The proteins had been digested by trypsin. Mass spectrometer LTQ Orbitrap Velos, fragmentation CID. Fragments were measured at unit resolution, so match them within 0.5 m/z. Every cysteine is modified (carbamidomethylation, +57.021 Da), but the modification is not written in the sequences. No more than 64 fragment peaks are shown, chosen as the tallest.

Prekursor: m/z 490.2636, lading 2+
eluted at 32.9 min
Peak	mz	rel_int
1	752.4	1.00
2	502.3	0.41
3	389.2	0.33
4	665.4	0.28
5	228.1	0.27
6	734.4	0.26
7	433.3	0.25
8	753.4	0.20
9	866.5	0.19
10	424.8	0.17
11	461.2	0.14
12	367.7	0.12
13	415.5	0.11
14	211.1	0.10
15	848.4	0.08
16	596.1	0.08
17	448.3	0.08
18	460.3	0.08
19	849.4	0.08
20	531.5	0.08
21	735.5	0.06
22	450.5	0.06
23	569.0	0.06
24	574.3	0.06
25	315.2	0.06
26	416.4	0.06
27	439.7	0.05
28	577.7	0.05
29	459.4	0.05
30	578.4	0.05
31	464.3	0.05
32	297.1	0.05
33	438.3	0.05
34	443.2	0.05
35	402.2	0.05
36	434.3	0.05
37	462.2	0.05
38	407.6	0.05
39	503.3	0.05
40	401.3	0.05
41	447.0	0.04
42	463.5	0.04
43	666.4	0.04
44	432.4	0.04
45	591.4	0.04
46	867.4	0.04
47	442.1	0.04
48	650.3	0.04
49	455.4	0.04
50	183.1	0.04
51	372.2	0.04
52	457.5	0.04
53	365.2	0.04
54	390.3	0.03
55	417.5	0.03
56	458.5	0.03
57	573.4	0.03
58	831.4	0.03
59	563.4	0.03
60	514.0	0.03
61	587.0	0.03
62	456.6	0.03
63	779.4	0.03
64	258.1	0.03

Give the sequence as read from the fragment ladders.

Charge 2+ and m/z 490.2636 put the neutral mass of the precursor at 978.513 Da.

y series, C-terminal end first, starting from the mass of water plus a proton (19.018):
y? 389.2: +370.2 = a gap, not read here
y? 502.3: +113.1 = L/I
y? 665.4: +163.1 = Y
y? 752.4: +87.0 = S
y? 866.5: +114.1 = N
The gap from the last y ion to the whole peptide (MH+) is 113.0, which corresponds to L/I

b series (read from the N-terminus; start 1.007, a proton):
b2 228.1: +227.1 = a gap that may be A + R, or K/Q + V, or L/I + N (this step gives no order)
b3 315.2: +87.1 = S
b5 591.4: +276.2 = a gap that may be E + F, or E + M(+15.99), or L/I + Y (this step gives no order)
Delta mass, final b ion to full peptide (MH+ minus water): 370.1 = a gap, not read here

So far the sequence reads LNSYL{370.2}, with masses in place of the unread parts. Each L may be isoleucine.

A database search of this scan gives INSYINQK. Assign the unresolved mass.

The gap of 370.2 is NQK, calculated 370.196.
Calculated mass 978.513 Da; observed 978.513 Da.

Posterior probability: 99%
Peak annotations: 389.2 -> y3+, 502.3 -> y4+, 665.4 -> y5+, 752.4 -> y6+, 866.5 -> y7+, 228.1 -> b2+, 315.2 -> b3+, 591.4 -> b5+, 372.2 -> y3-NH3+, 734.4 -> y6-H2O+, 367.7 -> y6-H2O++, 848.4 -> y7-H2O+, 424.8 -> y7-H2O++, 211.1 -> b2-NH3+, 297.1 -> b3-H2O+, 460.3 -> b4-H2O+, 461.2 -> b4-NH3+, 573.4 -> b5-H2O+, 574.3 -> b5-NH3+, 390.3 -> y3+ 13C, 462.2 -> b4-NH3+ 13C, 503.3 -> y4+ 13C, 666.4 -> y5+ 13C, 753.4 -> y6+ 13C, 867.4 -> y7+ 13C